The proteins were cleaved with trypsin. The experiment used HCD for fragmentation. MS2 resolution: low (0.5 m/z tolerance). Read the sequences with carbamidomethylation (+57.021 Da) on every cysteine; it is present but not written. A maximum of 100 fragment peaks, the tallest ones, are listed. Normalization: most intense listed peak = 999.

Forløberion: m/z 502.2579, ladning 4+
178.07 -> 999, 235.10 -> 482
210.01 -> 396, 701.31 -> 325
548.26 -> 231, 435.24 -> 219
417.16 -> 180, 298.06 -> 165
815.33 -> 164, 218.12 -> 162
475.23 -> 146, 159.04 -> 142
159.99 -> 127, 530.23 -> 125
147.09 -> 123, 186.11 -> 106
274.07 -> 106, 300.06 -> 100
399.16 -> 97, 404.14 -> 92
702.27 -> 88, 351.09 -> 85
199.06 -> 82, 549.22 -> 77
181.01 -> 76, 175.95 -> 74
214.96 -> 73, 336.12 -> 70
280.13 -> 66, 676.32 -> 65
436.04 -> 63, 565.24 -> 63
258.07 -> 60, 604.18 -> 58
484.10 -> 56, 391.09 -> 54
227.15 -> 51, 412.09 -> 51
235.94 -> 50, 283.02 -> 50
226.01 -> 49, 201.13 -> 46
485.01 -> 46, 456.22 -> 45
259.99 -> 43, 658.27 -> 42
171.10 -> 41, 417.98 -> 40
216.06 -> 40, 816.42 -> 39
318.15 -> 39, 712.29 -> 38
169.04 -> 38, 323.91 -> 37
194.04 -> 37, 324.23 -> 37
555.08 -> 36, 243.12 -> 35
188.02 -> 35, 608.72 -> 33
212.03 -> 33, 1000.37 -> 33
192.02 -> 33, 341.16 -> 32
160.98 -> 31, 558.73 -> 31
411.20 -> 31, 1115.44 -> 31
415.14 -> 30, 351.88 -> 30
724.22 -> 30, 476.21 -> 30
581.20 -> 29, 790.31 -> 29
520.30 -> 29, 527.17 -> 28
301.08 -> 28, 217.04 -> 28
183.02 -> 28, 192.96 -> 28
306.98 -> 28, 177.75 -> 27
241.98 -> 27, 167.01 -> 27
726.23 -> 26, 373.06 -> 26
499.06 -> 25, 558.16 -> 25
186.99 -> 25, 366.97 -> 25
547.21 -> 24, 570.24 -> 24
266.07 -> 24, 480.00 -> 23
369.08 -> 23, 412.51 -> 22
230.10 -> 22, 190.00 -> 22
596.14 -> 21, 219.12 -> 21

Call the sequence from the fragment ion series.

Charge 4+ and m/z 502.2579 put the neutral mass of the precursor at 2005.002 Da.

y series, reading in from the C-terminus, initial value water plus a proton (19.018):
y1 147.09: +128.07 = K/Q
y2 218.12: +71.03 = A
y3 404.14: +186.02 = W
y4 475.23: +71.09 = A
y5 604.18: +128.95 = E
y6 701.31: +97.13 = P
y7 815.33: +114.02 = N
y? 1115.44: +300.11 = perhaps H + Y, or N + W (order unknown)
MH+ exceeds the last y ion by 890.57, corresponding to a gap, left open

Reading from the N-terminal end, the b series starts at a proton (1.007):
b2 235.10: +234.09 = perhaps A + Y, or F + S, or H + P, or M(+15.99) + S (order unknown)
b3 336.12: +101.02 = T
b4 435.24: +99.12 = V
b5 548.26: +113.02 = L/I
b6 676.32: +128.06 = K/Q
b7 790.31: +113.99 = N

Joining the ladders at b 790.31 and y 1115.44: 101.27 = T

Putting the steps together: {234.09}TVL(K/Q)NT{300.11}NPEAWA(K/Q). This is not a full sequence. Read L as L or I.

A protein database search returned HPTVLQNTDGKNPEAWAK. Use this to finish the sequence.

234.09 = HP (calculated 234.112)
300.11 = DGK (calculated 300.143)
The whole peptide comes to 2005.002 Da, against 2005.002 measured.

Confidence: 99%
Assigned peaks: {"y1": 147.09, "immonium W": 159.04, "y2-NH3": 201.13, "y2": 218.12, "b2": 235.10, "b3-H2O": 318.15, "b3": 336.12, "y6^2+": 351.09, "y3": 404.14, "b4-H2O": 417.16, "b4-H2O 13C": 417.98, "b4": 435.24, "b4 13C": 436.04, "y4": 475.23, "y4 13C": 476.21, "b5-H2O": 530.23, "b5": 548.26, "y5": 604.18, "y11^2+": 608.72, "b6": 676.32, "y6": 701.31, "y6 13C": 702.27, "b7": 790.31, "y7": 815.33, "y7 13C": 816.42, "y10": 1115.44}